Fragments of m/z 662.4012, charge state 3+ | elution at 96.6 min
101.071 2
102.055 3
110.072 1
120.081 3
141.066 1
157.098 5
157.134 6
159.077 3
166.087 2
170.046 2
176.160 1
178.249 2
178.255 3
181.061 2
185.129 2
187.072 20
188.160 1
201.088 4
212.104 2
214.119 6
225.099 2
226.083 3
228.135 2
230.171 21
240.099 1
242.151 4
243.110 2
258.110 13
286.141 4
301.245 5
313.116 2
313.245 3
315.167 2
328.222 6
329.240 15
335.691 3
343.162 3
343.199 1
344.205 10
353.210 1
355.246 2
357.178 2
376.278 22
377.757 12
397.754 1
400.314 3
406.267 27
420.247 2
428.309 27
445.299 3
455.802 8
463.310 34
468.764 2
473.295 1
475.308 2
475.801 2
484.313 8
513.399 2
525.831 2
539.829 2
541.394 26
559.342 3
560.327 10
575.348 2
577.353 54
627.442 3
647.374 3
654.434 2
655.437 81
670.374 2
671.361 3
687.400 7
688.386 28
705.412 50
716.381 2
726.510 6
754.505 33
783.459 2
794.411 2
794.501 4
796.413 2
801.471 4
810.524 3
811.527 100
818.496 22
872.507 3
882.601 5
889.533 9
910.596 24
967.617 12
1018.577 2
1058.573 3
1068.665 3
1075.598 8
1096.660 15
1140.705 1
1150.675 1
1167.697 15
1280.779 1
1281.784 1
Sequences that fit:
1. (tmt)-VVINVGVGEAIQNSK(tmt): 99%
Modified residues: a TMT 6/10/11-plex tag on the N-terminus and a TMT 6/10/11-plex tag on K15
Elemental formula: C82[13C]8H155N21[15N]2O26
Monoisotopic mass: 1984.1723 Da
Share of listed intensity explained: 85%
Neutral mass: 1984.182 Da
Peak annotations: 101.071: imm Q, 102.055: imm E, 157.098: int. VG, 157.134: int. AI-CO, 159.077: int. GE-CO, 185.129: int. AI, 187.072: int. GE, 201.088: int. EA, 214.119: int. NV, 228.135: int. IN, 230.171: tag ion, 240.099: int. GEA-H2O, 242.151: int. IQ, 243.110: int. QN, 258.110: int. GEA, 286.141: int. VGE, 301.245: a1, 329.240: b1, 343.162: int. GVGE, 344.205: y4-H2O++, 353.210: y4++, 357.178: int. VGEA, 376.278: y1, 400.314: a2, 428.309: b2, 445.299: y2-H2O, 463.310: y2, 513.399: a3, 541.394: b3, 559.342: y3-H2O, 560.327: y3-NH3, 577.353: y3, 627.442: a4, 655.437: b4, 687.400: y4-H2O, 688.386: y4-NH3, 705.412: y4, 726.510: a5, 754.505: b5, 794.501: b6-NH3, 801.471: y5-NH3, 811.527: b6, 818.496: y5, 872.507: y6-NH3, 882.601: a7, 889.533: y6, 910.596: b7, 967.617: b8, 1018.577: y7, 1058.573: y8-NH3, 1068.665: a9, 1075.598: y8, 1096.660: b9, 1150.675: b10-NH3, 1167.697: b10, 1280.779: b11, 1281.784: b11 13C

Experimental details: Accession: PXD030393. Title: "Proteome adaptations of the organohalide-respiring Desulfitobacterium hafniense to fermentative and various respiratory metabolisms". Species sampled: Desulfitobacterium hafniense DCB-2. Enzymatic digestion was performed using trypsin. Spectra were recorded on Orbitrap Fusion Lumos using HCD fragmentation.